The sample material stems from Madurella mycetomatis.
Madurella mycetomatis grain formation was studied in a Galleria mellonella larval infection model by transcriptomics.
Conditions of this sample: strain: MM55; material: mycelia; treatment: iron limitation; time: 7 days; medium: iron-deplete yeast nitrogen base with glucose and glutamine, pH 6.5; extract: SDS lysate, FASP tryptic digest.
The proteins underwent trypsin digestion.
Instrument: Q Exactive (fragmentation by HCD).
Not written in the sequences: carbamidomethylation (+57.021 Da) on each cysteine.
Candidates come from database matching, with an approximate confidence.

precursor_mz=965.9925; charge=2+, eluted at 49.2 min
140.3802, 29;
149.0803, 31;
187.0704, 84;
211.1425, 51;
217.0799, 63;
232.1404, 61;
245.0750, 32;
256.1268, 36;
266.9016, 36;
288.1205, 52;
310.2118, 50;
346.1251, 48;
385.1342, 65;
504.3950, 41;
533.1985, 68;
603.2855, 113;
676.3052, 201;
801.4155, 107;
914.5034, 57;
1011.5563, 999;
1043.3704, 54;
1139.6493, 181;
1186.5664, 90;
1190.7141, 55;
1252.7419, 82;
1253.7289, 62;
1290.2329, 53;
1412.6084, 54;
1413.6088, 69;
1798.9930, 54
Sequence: GETDEFLKPIVVGGQEGR
Chance of being right: 99%
Competing matches: -
Modifications: none
Calculated monoisotopic mass: 1929.9796 Da
Share of listed intensity explained: 69%
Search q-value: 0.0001
Species: Madurella mycetomatis
Measured neutral mass: 1929.970 Da
Order not fixed by the main ion series: G1-E2, D4-F6, G13-E16, G17-R18
Fragment assignments: b2 at 187.07 | int PI at 211.14 | int TD at 217.08 | y2 at 232.14 | int DE at 245.08 | b3 at 288.12 | int PIV at 310.21 | int ETD at 346.13 | b4-H2O at 385.13 | y6 at 603.29 | y8 at 801.42 | y9 at 914.50 | y10 at 1011.56 | y11 at 1139.65 | y12 at 1252.74